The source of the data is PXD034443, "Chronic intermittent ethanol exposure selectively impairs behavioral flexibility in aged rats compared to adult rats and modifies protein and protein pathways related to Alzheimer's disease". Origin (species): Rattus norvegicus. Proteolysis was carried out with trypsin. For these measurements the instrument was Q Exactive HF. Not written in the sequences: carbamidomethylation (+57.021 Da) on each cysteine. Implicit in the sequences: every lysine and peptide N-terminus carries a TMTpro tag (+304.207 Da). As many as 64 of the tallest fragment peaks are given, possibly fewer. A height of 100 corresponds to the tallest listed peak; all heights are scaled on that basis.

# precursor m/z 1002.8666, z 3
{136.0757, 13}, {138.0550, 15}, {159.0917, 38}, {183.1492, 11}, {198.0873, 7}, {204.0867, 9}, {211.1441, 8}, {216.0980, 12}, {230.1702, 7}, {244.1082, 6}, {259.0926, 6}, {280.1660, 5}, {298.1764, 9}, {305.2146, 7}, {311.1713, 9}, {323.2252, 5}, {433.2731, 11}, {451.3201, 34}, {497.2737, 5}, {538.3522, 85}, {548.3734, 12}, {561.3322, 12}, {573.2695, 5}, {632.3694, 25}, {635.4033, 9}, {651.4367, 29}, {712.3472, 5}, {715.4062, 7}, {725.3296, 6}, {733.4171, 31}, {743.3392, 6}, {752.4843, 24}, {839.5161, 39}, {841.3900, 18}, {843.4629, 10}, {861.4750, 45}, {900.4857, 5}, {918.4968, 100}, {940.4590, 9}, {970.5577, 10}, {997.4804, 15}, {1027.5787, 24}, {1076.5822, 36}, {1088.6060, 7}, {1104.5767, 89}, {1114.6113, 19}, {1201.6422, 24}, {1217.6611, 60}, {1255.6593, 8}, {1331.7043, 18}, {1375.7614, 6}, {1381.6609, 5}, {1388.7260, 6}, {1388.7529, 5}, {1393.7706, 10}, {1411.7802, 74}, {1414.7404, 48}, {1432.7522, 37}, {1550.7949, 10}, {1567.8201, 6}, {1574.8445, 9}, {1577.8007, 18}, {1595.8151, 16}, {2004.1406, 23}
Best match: QQATQGWINTYPLSSGMSTISK (prob. 0.99)
Modified residues: only the fixed ones; Molecular formula: C120[13C]14H214N30[15N]4O41S; Monoisotopic mass: 3005.5778 Da; Precursor error: +0.1 ppm; Share of listed intensity explained: 84%; Cleavages seen: 20 of 21; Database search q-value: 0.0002
Fragment matches:
918.4968 → b6
1104.5767 → b7
538.3522 → y2
1411.7802 → y11
1217.6611 → b8
1414.7404 → b10-H2O
861.4750 → b5
839.5161 → y5
159.0917 → W immonium
1432.7522 → b10
1076.5822 → a7
451.3201 → y1
733.4171 → b4
651.4367 → y3
632.3694 → b3
1027.5787 → y7
1201.6422 → y9
752.4843 → y4
1114.6113 → y8
1331.7043 → b9
1577.8007 → b11-H2O
1595.8151 → b11
136.0757 → Y immonium
561.3322 → b2
216.0980 → int(NT)
433.2731 → b1
183.1492 → int(PL-CO)
843.4629 → b5-H2O
1393.7706 → y11-H2O
970.5577 → y6
298.1764 → int(PLS)
1574.8445 → y12
211.1441 → int(PL)
198.0873 → int(NT-H2O)
715.4062 → b4-H2O
305.2146 → tag ion
244.1082 → int(GW)
1567.8201 → a11
900.4857 → b6-H2O
280.1660 → int(PLS-H2O)
573.2695 → int(PLSSGM)